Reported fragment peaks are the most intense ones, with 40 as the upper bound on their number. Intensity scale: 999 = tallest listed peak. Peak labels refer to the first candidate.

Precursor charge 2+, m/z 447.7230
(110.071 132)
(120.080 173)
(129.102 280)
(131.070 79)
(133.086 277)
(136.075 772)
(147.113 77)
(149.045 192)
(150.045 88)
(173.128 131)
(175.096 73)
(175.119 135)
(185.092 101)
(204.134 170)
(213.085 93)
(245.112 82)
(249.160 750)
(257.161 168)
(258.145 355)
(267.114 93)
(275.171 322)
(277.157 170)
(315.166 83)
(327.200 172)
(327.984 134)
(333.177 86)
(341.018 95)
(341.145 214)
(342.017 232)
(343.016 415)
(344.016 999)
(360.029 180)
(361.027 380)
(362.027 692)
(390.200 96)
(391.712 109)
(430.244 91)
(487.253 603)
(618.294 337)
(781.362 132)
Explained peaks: y1 = 147.113, y2 = 275.171, y3 = 390.200, y4 = 487.253, y5 = 618.294, y6 = 781.362, b2 = 277.157, y1-H2O = 129.102, y2-H2O = 257.161, y2-NH3 = 258.145, a2 = 249.160, int PDQ = 341.145, Y immonium = 136.075
Rank 1: IYMPDQK
ID confidence: high
PTMs: none | Monoisotopic mass: 893.4317 Da | Error: -0.3 ppm | Intensity explained: 44% | Backbone bonds with an ion: 6 of 6 | Organism: Arabidopsis thaliana | Measured neutral mass: 893.431 Da

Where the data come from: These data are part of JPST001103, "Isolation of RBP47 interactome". In terms of species, the sample is from Arabidopsis thaliana. The sample: material: leaf; extract: anti-GFP immunoprecipitate, on-bead tryptic digest. The protein sample was treated with trypsin for digestion. MS instrument: LTQ Orbitrap.